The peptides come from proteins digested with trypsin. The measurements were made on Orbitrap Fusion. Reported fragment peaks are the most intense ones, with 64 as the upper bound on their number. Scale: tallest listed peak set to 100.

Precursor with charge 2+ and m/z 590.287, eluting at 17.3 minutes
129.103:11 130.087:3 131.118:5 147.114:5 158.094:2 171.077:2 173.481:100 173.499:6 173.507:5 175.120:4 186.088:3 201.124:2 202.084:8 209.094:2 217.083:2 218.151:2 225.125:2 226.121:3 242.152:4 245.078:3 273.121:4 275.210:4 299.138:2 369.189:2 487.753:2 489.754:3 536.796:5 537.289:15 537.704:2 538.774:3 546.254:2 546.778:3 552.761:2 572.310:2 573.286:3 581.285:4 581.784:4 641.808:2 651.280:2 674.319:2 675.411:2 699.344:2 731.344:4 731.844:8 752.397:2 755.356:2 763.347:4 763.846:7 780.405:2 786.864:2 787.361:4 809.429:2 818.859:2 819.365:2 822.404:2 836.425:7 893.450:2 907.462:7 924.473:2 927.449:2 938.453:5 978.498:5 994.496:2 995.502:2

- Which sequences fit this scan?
  SNAAC(+58.01)TALDKK
Reliability: firm

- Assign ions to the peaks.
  [(129.103, "y1-H2O+"), (130.087, "y1-NH3+"), (147.114, "y1+"), (202.084, "b2+"), (273.121, "b3+"), (275.210, "y2+"), (489.754, "y9++"), (546.778, "y10++"), (581.285, "p-H2O++"), (581.784, "p-NH3++"), (675.411, "y6+"), (836.425, "y7+"), (907.462, "y8+"), (978.498, "y9+")]

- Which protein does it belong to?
  Myosin heavy chain 8 (MYH8, A0A8W4FM10), residues 1432 to 1442.

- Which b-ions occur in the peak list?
  b2 and b3.